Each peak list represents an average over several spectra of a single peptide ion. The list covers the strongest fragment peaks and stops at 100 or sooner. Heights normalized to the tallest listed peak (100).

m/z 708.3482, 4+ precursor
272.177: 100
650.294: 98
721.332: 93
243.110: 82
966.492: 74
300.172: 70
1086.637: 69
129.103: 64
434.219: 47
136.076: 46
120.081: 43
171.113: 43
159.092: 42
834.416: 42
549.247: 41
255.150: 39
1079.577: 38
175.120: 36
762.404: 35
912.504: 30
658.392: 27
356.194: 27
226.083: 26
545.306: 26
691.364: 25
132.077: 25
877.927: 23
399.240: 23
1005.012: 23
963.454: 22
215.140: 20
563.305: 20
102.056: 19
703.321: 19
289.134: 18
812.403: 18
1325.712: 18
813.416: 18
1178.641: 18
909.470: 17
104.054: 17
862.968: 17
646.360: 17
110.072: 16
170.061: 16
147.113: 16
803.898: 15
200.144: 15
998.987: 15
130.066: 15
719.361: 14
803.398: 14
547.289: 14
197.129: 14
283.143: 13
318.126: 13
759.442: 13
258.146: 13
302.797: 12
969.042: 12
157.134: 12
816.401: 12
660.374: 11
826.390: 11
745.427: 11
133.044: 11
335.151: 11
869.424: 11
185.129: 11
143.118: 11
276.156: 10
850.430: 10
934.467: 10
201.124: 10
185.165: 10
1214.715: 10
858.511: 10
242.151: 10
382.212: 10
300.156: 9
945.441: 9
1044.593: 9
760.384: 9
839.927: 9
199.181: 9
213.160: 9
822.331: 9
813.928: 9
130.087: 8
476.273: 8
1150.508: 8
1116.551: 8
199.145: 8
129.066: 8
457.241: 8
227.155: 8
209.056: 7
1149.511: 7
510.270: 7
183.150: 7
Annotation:
y1: 175.120
y2: 335.151
y3: 434.219
y4: 549.247
y5: 650.294
y6: 721.332
y7: 834.416
y8: 963.454
y16^2+: 945.441
b2: 243.110
b3: 356.194
b4: 457.241
b8: 813.416
b15^2+: 812.403
b16^2+: 877.927
b17^2+: 934.467
b18^2+: 998.987
y2-NH3: 318.126
y6-H2O: 703.321
y7-H2O: 816.401
b2-NH3: 226.083
b5-H2O: 510.270
b15-H2O^2+: 803.398
b15-NH3^2+: 803.898
Imm-E: 102.056
Imm-M: 104.054
Imm-H: 110.072
Imm-C(cam): 133.044
Candidates, best first:
1. NQITAGEVKHDITESMLELATDVC[+57.0215]R, 99%
Modified residues: carbamidomethylation on C24; Elemental formula: C117H196N34O43S2

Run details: Taxon: Escherichia coli. The data were collected using HCD fragmentation.